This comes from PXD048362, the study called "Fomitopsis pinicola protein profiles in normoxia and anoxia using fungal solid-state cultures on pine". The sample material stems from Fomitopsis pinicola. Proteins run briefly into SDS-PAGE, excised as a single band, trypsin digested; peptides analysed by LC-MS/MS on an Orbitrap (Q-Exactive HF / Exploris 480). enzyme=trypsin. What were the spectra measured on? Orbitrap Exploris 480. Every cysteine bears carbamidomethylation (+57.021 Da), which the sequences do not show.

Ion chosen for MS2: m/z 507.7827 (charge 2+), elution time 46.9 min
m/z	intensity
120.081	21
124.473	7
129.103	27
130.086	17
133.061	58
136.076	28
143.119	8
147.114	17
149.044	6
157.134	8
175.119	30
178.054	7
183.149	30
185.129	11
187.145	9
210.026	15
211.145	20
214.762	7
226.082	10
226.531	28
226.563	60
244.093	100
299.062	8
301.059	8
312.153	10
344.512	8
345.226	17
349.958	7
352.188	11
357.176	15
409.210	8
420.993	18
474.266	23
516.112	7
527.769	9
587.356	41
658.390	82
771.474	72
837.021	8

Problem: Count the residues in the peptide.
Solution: It has 9 residues.

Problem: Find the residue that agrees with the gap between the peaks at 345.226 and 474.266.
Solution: Gap of 129.040 observed, consistent with residue mass 129.043 for glutamate (E).

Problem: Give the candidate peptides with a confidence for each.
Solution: DQLALEVAR
Assignment confidence: 99%

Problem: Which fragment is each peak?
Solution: 157.134 [internal LA-CO], 175.119 [y(1)], 185.129 [internal LA], 226.082 [b(2)-H2O], 244.093 [b(2)], 345.226 [y(3)], 357.176 [b(3)], 474.266 [y(4)], 587.356 [y(5)], 658.390 [y(6)], 771.474 [y(7)]

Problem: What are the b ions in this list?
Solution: b2 and b3.